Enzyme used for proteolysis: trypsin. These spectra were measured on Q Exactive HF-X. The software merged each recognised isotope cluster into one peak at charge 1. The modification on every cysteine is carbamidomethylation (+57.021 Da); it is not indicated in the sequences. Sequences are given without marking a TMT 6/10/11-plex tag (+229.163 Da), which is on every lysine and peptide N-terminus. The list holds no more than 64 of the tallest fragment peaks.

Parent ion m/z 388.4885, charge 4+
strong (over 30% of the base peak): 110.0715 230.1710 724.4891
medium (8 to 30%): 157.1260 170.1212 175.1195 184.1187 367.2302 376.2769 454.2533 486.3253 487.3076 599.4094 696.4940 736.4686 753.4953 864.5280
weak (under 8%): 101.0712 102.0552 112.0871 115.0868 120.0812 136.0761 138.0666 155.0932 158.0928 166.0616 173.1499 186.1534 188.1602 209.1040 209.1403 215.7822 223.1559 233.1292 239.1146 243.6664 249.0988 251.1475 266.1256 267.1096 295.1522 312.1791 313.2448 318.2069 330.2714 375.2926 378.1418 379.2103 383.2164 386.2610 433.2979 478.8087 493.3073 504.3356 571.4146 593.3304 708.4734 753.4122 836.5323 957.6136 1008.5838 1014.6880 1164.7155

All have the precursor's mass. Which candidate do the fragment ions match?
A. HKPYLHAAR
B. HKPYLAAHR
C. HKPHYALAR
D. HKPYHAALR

Option B, HKPYLAAHR.

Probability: 99%
Labelled peaks: whole tag at 230.17, immonium H at 110.07, b2 at 724.49, y1 at 175.12, a2 at 696.49, y4 at 454.25, b1 at 367.23, b1 2+ at 184.12, immonium Y at 136.08, y3 at 383.22, y1-NH3 at 158.09, y2-NH3 at 295.15, y2 at 312.18, immonium R-NH3 at 112.09